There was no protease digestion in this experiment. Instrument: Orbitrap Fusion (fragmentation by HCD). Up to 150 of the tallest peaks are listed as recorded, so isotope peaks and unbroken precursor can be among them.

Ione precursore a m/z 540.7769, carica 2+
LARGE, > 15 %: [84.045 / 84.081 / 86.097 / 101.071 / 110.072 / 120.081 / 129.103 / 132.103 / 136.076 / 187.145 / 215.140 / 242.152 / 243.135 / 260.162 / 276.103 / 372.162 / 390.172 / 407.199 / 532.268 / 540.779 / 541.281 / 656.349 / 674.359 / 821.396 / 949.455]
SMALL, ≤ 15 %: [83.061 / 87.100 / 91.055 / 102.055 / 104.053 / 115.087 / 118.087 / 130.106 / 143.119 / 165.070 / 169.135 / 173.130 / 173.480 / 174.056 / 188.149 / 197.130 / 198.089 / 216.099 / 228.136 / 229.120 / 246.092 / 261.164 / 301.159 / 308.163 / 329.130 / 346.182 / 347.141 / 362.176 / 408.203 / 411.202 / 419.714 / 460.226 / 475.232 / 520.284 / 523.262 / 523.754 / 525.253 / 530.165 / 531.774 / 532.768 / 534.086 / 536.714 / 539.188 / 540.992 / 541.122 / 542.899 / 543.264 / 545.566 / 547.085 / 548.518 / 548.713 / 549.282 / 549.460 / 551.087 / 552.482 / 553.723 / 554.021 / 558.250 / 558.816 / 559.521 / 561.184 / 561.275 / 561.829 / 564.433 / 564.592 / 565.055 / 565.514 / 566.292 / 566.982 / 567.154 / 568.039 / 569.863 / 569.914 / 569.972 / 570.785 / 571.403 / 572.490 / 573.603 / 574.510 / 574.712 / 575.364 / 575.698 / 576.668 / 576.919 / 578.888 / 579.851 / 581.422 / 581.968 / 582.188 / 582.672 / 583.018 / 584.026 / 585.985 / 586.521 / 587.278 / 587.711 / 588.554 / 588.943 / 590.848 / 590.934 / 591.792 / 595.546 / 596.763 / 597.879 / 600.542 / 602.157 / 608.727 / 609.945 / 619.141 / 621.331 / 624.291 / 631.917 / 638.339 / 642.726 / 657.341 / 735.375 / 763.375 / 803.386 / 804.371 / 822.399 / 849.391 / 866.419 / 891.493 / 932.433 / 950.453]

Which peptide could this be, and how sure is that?
TLMNTIM[+15.9949]QL - 99%

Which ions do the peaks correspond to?
132.10,y1+
260.16,y2+
407.20,y3+
520.28,y4+
621.33,y5+
735.38,y6+
866.42,y7+
215.14,b2+
346.18,b3+
460.23,b4+
561.28,b5+
674.36,b6+
821.40,b7+
949.46,b8+
242.15,y2-H2O+
243.14,y2-NH3+
390.17,y3-NH3+
849.39,y7-NH3+
197.13,b2-H2O+
543.26,b5-H2O+
656.35,b6-H2O+
803.39,b7-H2O+
804.37,b7-NH3+
932.43,b8-NH3+
187.15,a2+
531.77,p-H2O++
532.27,p-NH3++
540.78,p++
198.09,NT-H2O internal
216.10,NT internal
246.09,MN internal
276.10,M[+15.9949]Q internal
329.13,MNT-H2O internal
347.14,MNT internal
362.18,TIM[+15.9949] internal
84.05,immonium Q-NH3
86.10,immonium L/I
101.07,immonium Q
104.05,immonium M
87.10,immonium L/I isotope
188.15,a2+ isotope
261.16,y2+ isotope
408.20,y3+ isotope
532.77,p-NH3++ isotope
541.28,p++ isotope
822.40,b7+ isotope
950.45,b8+ isotope

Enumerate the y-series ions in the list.
y1, y2, y3, y4, y5, y6 and y7.

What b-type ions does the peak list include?
b2, b3, b4, b5, b6, b7 and b8.

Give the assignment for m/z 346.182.
The identity of the m/z 346.182 peak is b3+: the first 3 residues (TLM), charge 1+.